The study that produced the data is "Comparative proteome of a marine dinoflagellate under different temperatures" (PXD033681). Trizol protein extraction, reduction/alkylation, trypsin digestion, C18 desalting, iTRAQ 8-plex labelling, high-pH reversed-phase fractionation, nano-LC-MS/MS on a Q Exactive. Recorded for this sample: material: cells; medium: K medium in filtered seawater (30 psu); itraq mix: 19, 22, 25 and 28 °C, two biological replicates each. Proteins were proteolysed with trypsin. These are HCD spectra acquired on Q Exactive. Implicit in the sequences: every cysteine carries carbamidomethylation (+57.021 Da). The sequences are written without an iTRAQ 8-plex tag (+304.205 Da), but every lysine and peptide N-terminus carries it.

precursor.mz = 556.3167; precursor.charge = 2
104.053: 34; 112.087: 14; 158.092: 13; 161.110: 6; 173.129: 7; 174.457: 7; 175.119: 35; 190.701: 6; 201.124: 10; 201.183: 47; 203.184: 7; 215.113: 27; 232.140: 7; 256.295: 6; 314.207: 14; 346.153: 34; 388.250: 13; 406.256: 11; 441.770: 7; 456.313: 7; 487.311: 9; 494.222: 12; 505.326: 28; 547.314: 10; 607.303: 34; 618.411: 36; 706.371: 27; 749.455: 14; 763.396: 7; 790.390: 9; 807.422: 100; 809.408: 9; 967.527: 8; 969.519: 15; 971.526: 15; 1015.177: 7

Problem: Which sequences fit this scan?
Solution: TVLMMGR, probability 0.99

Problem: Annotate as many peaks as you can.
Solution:
m/z 175.119: y1 +R
m/z 232.140: y2 +G
m/z 494.222: y4 +MM
m/z 607.303: y5 +L
m/z 706.371: y6 +V
m/z 406.256: b1 +T
m/z 505.326: b2 +V
m/z 618.411: b3 +L
m/z 749.455: b4 +M
m/z 158.092: y1-NH3
m/z 215.113: y2-NH3
m/z 346.153: y3-NH3
m/z 487.311: b2-H2O
m/z 547.314: p-H2O^2+
m/z 104.053: immonium M
m/z 112.087: immonium R-NH3

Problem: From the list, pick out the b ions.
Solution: b1, b2, b3 and b4.